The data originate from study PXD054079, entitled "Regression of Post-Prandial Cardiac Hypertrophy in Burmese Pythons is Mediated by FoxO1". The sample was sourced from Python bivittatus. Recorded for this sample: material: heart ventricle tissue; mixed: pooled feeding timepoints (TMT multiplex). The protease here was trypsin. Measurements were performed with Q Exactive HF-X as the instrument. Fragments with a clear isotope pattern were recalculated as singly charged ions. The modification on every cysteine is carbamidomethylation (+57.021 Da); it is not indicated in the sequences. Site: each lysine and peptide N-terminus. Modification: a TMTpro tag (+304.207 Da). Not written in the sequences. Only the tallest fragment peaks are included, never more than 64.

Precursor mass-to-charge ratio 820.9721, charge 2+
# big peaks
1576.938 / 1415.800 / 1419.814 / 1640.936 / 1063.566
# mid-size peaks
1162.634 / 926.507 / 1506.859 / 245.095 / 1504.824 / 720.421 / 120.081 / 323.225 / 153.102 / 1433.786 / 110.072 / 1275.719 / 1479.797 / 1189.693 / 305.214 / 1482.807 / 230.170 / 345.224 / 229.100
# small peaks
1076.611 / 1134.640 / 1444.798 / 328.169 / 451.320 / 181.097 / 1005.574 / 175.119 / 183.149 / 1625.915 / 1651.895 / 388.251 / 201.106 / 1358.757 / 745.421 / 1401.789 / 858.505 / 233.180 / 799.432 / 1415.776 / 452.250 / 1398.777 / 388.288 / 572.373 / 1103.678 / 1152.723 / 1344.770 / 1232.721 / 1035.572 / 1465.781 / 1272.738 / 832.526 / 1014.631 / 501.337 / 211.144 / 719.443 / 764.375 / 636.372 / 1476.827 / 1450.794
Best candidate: M[Oxidation]LAFLSLAEIGR
ID confidence: 90%
Matched intensity: 18% | Backbone bonds with an ion: 7 of 11 | Protein: Cullin-associated NEDD8-dissociated protein 1-like (LOC103051252, A0A9F5MQ10) | Location: 841-852 | Precursor neutral mass: 1639.930 Da
Peak assignments: 120.08 Imm-F, 175.12 y1, 305.21 cleaved tag, 345.22 y3, 452.25 b1, 501.34 b2-CH4SO, 572.37 b3-CH4SO, 636.37 b3, 719.44 b4-CH4SO, 745.42 y7, 832.53 b5-CH4SO, 858.51 y8, 1005.57 y9, 1076.61 y10, 1103.68 b8-CH4SO, 1189.69 y11, 1232.72 b9-CH4SO, 1640.94 precursor